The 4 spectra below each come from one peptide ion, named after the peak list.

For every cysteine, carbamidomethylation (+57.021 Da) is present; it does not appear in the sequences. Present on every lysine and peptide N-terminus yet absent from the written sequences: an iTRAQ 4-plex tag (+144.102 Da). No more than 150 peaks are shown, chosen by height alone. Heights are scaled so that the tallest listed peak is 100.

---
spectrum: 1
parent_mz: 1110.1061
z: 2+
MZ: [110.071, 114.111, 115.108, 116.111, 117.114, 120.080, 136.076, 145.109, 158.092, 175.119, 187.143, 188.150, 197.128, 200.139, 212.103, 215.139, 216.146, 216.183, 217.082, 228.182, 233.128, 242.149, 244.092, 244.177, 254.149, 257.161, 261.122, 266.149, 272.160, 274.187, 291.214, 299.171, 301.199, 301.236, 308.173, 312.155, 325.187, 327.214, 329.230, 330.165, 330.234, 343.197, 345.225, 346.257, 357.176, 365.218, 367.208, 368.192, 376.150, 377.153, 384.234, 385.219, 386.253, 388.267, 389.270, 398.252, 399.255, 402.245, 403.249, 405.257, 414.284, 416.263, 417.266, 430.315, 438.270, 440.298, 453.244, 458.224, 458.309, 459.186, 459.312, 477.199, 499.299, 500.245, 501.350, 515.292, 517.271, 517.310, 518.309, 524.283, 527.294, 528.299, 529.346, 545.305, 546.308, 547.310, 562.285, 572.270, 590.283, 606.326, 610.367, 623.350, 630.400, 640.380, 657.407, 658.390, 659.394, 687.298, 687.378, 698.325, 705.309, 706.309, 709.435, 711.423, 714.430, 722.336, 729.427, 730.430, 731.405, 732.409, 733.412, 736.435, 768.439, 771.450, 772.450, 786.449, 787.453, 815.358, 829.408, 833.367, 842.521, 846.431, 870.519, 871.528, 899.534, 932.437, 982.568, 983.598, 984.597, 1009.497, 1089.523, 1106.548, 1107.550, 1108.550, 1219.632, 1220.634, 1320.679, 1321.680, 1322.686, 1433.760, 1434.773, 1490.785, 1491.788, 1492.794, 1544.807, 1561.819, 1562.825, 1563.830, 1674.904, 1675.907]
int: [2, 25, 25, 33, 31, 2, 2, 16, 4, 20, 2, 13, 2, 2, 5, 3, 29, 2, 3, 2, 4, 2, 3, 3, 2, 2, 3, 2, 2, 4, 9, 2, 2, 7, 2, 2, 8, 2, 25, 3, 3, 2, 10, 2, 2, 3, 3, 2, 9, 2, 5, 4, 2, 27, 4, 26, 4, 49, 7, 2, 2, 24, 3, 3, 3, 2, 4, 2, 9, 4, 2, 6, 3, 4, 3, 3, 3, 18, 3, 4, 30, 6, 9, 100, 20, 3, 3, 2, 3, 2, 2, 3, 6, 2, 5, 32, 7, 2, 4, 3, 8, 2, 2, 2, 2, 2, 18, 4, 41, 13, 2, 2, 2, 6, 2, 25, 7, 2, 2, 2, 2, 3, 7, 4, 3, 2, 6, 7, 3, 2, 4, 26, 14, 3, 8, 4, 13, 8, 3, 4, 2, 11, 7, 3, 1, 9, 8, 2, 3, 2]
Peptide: ALSEIAGITLPYDTLDQVR (99%)
Residues whose order the peaks leave open: T14-L15
Annotation: 114.111 (reporter ion), 115.108 (reporter ion), 116.111 (reporter ion), 117.114 (reporter ion), 136.076 (immonium Y), 145.109 (cleaved tag), 158.092 (y1-NH3), 175.119 (y1), 187.143 (int. IT-CO), 188.150 (a1), 197.128 (int. IT-H2O), 215.139 (int. IT), 216.146 (b1), 217.082 (int. SE), 233.128 (int. PY-CO), 242.149 (int. IAG), 244.092 (int. DQ), 254.149 (int. GIT-H2O), 257.161 (y2-NH3), 261.122 (int. PY), 272.160 (int. GIT), 274.187 (y2), 301.236 (a2), 312.155 (int. LSE-H2O), 329.230 (b2), 330.165 (int. LSE), 330.234 (b2 iso1), 343.197 (int. AGIT), 357.176 (int. LDQ), 376.150 (int. PYD), 377.153 (int. PYD iso1), 384.234 (y3-H2O), 385.219 (y3-NH3), 388.267 (a3), 389.270 (a3 iso1), 398.252 (b3-H2O), 399.255 (b3-H2O iso1), 402.245 (y3), 403.249 (y3 iso1), 416.263 (b3), 417.266 (b3 iso1), 458.224 (int. TLDQ), 477.199 (int. PYDT), 500.245 (y4-NH3), 517.271 (y4), 517.310 (a4), 518.309 (a4 iso1), 527.294 (b4-H2O), 528.299 (b4-H2O iso1), 545.305 (b4), 546.308 (b4 iso1), 547.310 (b4 iso2), 590.283 (int. PYDTL), 640.380 (b5-H2O), 658.390 (b5), 659.394 (b5 iso1), 705.309 (int. PYDTLD), 706.309 (int. PYDTLD iso1), 729.427 (b6), 730.430 (b6 iso1), 731.405 (y6), 732.409 (y6 iso1), 733.412 (y6 iso2), 768.439 (b7-H2O), 786.449 (b7), 787.453 (b7 iso1), 829.408 (y7-NH3), 846.431 (y7), 899.534 (b8), 982.568 (b9-H2O), 1009.497 (y8), 1089.523 (y9-NH3), 1106.548 (y9), 1107.550 (y9 iso1), 1108.550 (y9 iso2), 1219.632 (y10), 1220.634 (y10 iso1), 1320.679 (y11), 1321.680 (y11 iso1), 1322.686 (y11 iso2), 1433.760 (y12), 1434.773 (y12 iso1), 1490.785 (y13), 1491.788 (y13 iso1), 1492.794 (y13 iso2), 1544.807 (y14-NH3), 1561.819 (y14), 1562.825 (y14 iso1), 1563.830 (y14 iso2), 1674.904 (y15), 1675.907 (y15 iso1)

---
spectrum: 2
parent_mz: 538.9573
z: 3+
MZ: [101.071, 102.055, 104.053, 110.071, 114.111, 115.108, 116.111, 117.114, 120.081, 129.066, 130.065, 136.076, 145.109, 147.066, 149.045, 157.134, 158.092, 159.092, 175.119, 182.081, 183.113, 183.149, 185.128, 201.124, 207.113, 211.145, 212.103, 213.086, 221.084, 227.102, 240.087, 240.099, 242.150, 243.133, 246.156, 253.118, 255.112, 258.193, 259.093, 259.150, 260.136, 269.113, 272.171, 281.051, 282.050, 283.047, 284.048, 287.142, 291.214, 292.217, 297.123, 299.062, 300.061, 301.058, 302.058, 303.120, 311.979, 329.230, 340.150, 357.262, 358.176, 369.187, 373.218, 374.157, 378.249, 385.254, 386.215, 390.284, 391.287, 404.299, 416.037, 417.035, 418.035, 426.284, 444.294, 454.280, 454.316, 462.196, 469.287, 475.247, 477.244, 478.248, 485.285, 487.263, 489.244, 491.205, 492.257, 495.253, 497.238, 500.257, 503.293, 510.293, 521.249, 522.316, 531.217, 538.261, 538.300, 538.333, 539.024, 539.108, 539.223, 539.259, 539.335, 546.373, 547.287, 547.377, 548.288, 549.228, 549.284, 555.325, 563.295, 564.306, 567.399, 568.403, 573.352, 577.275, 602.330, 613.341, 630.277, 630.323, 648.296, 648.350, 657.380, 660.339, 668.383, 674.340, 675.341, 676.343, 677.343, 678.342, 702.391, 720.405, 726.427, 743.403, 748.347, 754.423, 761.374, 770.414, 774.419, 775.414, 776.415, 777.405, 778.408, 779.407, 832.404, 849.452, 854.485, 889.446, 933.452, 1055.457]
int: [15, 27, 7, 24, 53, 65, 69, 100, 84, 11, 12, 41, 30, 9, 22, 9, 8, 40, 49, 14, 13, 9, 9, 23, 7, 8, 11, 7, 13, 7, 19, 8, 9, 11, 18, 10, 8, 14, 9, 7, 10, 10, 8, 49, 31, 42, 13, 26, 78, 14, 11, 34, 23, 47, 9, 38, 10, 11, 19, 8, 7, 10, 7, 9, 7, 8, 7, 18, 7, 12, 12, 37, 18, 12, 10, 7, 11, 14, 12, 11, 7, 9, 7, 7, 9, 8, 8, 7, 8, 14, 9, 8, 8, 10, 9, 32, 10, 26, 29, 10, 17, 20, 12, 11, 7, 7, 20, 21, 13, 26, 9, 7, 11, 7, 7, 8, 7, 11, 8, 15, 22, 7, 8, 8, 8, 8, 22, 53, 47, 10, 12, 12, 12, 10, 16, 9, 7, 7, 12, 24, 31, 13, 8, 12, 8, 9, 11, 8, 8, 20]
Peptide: SDDSVIQLLNPNR (90%)
Residues whose order the peaks leave open: S1-D3, P11-N12
Annotation: 101.071 (immonium Q), 114.111 (reporter ion), 115.108 (reporter ion), 116.111 (reporter ion), 117.114 (reporter ion), 145.109 (cleaved tag), 158.092 (y1-NH3), 175.119 (y1), 369.187 (y3-NH3), 386.215 (y3), 462.196 (b3), 500.257 (y4), 531.217 (b4-H2O), 549.228 (b4), 613.341 (y5), 648.296 (b5), 726.427 (y6), 761.374 (b6), 854.485 (y7), 889.446 (b7)

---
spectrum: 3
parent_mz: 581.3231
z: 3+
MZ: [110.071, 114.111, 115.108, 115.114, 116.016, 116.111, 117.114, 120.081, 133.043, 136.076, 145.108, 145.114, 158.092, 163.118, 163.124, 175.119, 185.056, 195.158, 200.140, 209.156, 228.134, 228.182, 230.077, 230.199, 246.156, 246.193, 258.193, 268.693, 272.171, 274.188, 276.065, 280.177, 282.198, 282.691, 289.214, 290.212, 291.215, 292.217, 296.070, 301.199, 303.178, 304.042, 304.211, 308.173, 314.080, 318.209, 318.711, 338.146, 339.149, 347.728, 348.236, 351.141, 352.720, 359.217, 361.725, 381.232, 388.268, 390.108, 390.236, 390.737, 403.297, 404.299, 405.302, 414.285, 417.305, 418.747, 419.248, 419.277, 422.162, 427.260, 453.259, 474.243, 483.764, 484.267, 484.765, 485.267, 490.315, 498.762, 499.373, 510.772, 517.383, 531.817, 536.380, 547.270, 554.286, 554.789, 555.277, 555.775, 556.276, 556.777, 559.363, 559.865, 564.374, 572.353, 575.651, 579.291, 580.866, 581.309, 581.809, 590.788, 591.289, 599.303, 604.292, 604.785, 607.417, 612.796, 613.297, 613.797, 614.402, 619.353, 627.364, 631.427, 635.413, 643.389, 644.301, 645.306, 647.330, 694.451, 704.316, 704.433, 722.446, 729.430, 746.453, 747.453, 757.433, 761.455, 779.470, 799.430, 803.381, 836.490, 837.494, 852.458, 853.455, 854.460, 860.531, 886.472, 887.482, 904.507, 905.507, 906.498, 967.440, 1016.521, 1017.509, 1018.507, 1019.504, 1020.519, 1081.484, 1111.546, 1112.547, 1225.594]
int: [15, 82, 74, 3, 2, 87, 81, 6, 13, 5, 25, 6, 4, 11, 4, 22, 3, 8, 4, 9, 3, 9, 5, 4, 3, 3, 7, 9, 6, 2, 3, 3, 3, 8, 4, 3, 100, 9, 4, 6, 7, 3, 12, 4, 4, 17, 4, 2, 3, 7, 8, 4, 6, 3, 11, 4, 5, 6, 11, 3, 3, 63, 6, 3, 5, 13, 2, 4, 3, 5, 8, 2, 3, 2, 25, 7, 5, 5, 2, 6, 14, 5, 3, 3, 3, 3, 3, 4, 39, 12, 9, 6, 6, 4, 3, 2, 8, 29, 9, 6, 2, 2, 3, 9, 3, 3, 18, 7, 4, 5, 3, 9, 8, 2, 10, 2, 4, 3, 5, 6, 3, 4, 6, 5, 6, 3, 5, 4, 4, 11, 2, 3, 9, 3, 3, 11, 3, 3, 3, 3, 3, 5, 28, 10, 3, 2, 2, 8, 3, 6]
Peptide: KFASGGCDNLIK (99%)
Residues whose order the peaks leave open: none
Annotation: 114.111 (reporter ion), 115.108 (reporter ion), 115.114 (reporter ion), 116.111 (reporter ion), 117.114 (reporter ion), 120.081 (immonium F), 133.043 (immonium C(cam)), 145.108 (cleaved tag), 200.140 (int. NL-CO), 209.156 (b1++), 228.134 (int. NL), 230.077 (int. DN), 274.188 (y1-NH3), 276.065 (int. CD), 282.691 (b2++), 291.215 (y1), 292.217 (y1 iso1), 318.209 (b3++), 318.711 (b3++ iso1), 352.720 (b4-H2O++), 361.725 (b4++), 381.232 (b5-H2O++), 390.108 (int. CDN), 390.236 (b5++), 390.737 (b5++ iso1), 404.299 (y2), 405.302 (y2 iso1), 417.305 (b1), 418.747 (b6++), 419.248 (b6++ iso1), 498.762 (b7++), 499.373 (y3-H2O), 510.772 (y8++), 517.383 (y3), 536.380 (a2), 547.270 (b8-H2O++), 554.286 (y9++), 554.789 (y9++ iso1), 556.276 (b8++), 556.777 (b8++ iso1), 564.374 (b2), 575.651 (parent-NH3+++), 604.292 (b9-H2O++), 604.785 (b9-NH3++), 607.417 (a3), 613.297 (b9++), 613.797 (b9++ iso1), 614.402 (y4-NH3), 631.427 (y4), 635.413 (b3), 694.451 (a4), 704.433 (b4-H2O), 722.446 (b4), 729.430 (y5-NH3), 746.453 (y5), 747.453 (y5 iso1), 761.455 (b5-H2O), 779.470 (b5), 836.490 (b6), 837.494 (b6 iso1), 1111.546 (b8), 1112.547 (b8 iso1), 1225.594 (b9)

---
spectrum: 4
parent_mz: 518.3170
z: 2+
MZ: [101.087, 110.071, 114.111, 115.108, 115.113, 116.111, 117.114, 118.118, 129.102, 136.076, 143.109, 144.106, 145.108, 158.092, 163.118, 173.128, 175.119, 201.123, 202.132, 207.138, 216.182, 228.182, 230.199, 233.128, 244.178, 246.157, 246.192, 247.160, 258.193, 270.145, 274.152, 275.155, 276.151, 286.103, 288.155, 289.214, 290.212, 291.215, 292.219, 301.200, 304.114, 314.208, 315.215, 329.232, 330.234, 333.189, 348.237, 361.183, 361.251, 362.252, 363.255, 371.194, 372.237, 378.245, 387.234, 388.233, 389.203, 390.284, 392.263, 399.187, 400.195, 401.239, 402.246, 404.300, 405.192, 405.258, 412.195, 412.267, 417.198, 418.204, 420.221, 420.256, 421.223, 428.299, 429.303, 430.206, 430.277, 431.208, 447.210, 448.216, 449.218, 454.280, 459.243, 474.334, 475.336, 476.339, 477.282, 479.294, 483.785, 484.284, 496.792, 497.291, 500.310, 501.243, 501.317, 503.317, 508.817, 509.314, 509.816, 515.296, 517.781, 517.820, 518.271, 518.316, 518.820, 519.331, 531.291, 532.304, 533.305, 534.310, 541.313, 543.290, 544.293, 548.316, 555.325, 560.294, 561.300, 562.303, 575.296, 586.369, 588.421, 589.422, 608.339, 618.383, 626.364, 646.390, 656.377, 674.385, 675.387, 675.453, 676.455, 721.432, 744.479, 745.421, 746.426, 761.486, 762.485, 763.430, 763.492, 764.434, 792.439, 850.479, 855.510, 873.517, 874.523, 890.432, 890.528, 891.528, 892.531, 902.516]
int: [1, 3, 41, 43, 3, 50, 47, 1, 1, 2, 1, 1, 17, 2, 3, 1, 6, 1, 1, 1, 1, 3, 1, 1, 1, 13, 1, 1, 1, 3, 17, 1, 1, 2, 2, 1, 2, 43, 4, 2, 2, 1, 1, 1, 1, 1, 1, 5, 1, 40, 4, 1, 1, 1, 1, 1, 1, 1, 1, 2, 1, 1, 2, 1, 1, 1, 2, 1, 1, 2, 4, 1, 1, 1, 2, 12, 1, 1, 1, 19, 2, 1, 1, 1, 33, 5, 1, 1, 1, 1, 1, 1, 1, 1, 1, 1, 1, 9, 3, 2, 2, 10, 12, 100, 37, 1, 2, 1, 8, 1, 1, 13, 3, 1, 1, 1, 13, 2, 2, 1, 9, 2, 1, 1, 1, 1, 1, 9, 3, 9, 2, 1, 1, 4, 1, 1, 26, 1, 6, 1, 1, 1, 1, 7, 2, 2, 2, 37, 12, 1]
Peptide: ESSILAK (99%)
Residues whose order the peaks leave open: none
Annotation: 114.111 (reporter ion), 115.108 (reporter ion), 115.113 (reporter ion), 116.111 (reporter ion), 117.114 (reporter ion), 118.118 (reporter ion iso1), 145.108 (cleaved tag), 173.128 (int. SI-CO), 201.123 (int. SI), 246.157 (a1), 247.160 (a1 iso1), 270.145 (int. SSI-H2O), 274.152 (b1), 275.155 (b1 iso1), 288.155 (int. SSI), 291.215 (y1), 292.219 (y1 iso1), 314.208 (int. SIL), 333.189 (a2), 361.183 (b2), 362.252 (y2), 363.255 (y2 iso1), 401.239 (int. SSIL), 420.221 (a3), 421.223 (a3 iso1), 430.206 (b3-H2O), 431.208 (b3-H2O iso1), 448.216 (b3), 449.218 (b3 iso1), 475.336 (y3), 476.339 (y3 iso1), 509.314 (parent-H2O++), 509.816 (parent-H2O++ iso1), 518.316 (parent++), 518.820 (parent++ iso1), 533.305 (a4), 534.310 (a4 iso1), 543.290 (b4-H2O), 544.293 (b4-H2O iso1), 561.300 (b4), 562.303 (b4 iso1), 588.421 (y4), 589.422 (y4 iso1), 646.390 (a5), 656.377 (b5-H2O), 674.385 (b5), 675.387 (b5 iso1), 675.453 (y5), 676.455 (y5 iso1), 744.479 (y6-H2O), 745.421 (b6), 746.426 (b6 iso1), 762.485 (y6), 763.492 (y6 iso1)

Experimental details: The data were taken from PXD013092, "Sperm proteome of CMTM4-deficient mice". Organism of origin: Mus musculus. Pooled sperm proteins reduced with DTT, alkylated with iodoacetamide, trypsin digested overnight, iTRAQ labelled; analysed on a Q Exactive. Experimental condition: material: sperm; itraq mix: Cmtm4 knockout and wild type. The digest was prepared with trypsin. Note that the instrument was Q Exactive.